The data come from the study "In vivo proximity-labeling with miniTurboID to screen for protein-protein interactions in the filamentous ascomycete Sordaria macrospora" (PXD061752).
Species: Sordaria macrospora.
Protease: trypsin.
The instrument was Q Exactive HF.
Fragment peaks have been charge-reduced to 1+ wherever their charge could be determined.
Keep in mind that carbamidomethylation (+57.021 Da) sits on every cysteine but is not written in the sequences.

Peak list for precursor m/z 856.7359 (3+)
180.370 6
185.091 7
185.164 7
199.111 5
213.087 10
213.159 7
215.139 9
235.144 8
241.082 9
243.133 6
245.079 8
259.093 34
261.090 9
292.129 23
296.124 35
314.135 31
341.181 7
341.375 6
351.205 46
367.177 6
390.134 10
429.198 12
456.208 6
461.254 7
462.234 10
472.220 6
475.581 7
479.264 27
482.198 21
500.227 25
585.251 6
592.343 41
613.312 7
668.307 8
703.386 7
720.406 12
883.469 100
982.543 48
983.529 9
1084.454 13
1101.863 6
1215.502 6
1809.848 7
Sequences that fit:
* DPTWPAATDEMEEIVYQLQGFK (secure)
PTMs: none; Calculated monoisotopic mass: 2567.1890 Da; Precursor mass error: -1.2 ppm; Explained intensity: 81%; Bond coverage: 11 of 21; Species: Sordaria macrospora; Neutral mass: 2567.186 Da; Stretches of unproven order: D1-P2, W4-A6, A7-E10, E12-I14, G20-K22
Peaks accounted for: {"a_2": 185.091, "internal-IV-CO": 185.164, "b_2": 213.087, "internal-IV": 213.159, "internal-EI-CO": 215.139, "internal-EE-H2O": 241.082, "internal-EI": 243.133, "internal-DE": 245.079, "internal-EE": 259.093, "internal-EM": 261.090, "internal-YQ": 292.129, "b_3-H2O": 296.124, "b_3": 314.135, "internal-PAAT": 341.181, "y_3": 351.205, "internal-EME": 390.134, "internal-PAATD": 456.208, "y_4-H2O": 461.254, "y_4-NH3": 462.234, "y_4": 479.264, "internal-PAATDE": 585.251, "y_5": 592.343, "b_6": 668.307, "y_6-NH3": 703.386, "y_6": 720.406, "y_7": 883.469, "y_8": 982.543, "b_10": 1084.454, "b_11": 1215.502}